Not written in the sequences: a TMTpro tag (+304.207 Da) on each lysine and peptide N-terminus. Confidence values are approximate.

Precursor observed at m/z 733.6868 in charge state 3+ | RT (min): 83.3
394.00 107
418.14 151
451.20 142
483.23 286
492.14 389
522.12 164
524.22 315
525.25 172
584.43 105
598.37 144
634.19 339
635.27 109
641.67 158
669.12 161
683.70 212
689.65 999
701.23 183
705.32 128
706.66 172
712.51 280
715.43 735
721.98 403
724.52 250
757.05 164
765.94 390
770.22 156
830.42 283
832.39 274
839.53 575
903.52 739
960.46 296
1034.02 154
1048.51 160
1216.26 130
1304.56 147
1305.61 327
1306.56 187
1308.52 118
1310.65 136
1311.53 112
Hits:
1. NLNHSLPSDFTFQNM(ox)N	99%
Modifications: oxidation on M15
Molecular formula: C89[13C]7H144N24[15N]2O31S
Matched intensity: 44%
Backbone bonds with an ion: 9 of 15
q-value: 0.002
From protein: Serine/threonine-protein kinase 38 (STK38, Q15208)
Species: Homo sapiens
Precursor neutral mass: 2198.039 Da
Stretches of unproven order: N1-L6, P7-S8
Peak annotations: y3 394.00; b6 2+ 492.14; y4 522.12; b8 2+ 584.43; b9 2+ 641.67; y5 669.12; b10 2+ 715.43; b11-H2O 2+ 757.05; b11 2+ 765.94; y6 770.22; b12-H2O 2+ 830.42; b12 2+ 839.53; b13 2+ 903.52; b14 2+ 960.46; b15 2+ 1034.02

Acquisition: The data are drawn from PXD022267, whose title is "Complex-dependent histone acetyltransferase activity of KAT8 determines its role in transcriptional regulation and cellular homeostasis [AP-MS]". The sample was obtained from Homo sapiens. Recorded for this sample: strain: THP-1; material: cells, anti-FLAG immunoprecipitate; treatment: anti-FLAG pull-down; mixed bait: parental, FLAG-KANSL2, FLAG-KANSL3, FLAG-KAT8. Digestion was done with trypsin. Mass spectrometer: Orbitrap Fusion Lumos. Fragmentation method: CID. Fragment masses are of low resolution, good to about 0.5 m/z.